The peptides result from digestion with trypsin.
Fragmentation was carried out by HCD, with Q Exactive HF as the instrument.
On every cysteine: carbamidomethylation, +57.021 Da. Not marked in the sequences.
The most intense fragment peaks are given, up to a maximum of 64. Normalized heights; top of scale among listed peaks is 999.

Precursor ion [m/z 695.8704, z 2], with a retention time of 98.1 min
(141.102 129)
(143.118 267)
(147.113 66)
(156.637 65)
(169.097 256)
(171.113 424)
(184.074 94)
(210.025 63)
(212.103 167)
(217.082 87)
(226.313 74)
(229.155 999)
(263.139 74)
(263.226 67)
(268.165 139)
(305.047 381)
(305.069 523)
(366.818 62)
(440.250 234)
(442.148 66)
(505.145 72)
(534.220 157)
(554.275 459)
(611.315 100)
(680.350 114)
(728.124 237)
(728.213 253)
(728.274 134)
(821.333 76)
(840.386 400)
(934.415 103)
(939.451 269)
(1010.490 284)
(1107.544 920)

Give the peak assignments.
y2 +PF (263.14) | y5 +FNR (680.35) | y6 +C (840.39) | y7 +V (939.45) | y8 +A (1010.49) | y9 +P (1107.54) | y9²⁺ (554.28) | b2 +AV (171.11) | a2 (143.12) | internal PA-CO (141.10) | internal PA (169.10) | internal PAV (268.17)

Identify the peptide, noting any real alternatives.
AVLPAVCFNRPF
Est. probability: 99%